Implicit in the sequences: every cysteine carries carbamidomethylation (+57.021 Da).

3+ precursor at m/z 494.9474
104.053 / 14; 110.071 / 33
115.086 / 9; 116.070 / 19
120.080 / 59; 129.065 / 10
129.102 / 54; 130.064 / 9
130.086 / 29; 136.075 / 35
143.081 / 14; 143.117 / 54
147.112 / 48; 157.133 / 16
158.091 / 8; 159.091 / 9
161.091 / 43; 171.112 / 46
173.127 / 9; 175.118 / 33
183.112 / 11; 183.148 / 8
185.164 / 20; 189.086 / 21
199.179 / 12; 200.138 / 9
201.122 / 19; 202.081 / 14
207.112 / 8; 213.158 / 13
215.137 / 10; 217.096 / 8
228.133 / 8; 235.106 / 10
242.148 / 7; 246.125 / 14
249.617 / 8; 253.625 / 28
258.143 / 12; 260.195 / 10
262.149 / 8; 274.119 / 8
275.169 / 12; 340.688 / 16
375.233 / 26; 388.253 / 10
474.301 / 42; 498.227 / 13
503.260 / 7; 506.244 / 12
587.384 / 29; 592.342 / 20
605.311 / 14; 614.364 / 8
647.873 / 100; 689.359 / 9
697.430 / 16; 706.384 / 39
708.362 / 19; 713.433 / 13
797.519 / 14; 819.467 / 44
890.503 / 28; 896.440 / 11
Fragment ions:
175.118 → y1
262.149 → y2
375.233 → y3
474.301 → y4
587.384 → y5
797.519 → y7
647.873 → y11++
189.086 → b2
896.440 → b8
158.091 → y1-NH3
161.091 → a2
258.143 → a3
498.227 → internal-PERD
708.362 → internal-PERDPL
Top candidate: TSPERDPLIVLSR (99%)
Mods: none | Chemical formula: C64H111N19O21 | Precursor mass error: +0.1 ppm | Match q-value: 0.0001 | Protein: Protein O-glucosyltransferase 1 (POGLUT1, A0A671UGS6) | Location: 230-242 | Taxon: Sparus aurata
Likely co-fragmented peptide: VALNGFLQK/2 at m/z 495.29, with y1 147.112, b2 171.112, y2 275.169, y3 388.253, y5 592.342, y6 706.384, y7 819.467, y8 890.503

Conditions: The sample analysed here came from Sparus aurata. Proteins were digested with trypsin. The instrument in this experiment was Q Exactive.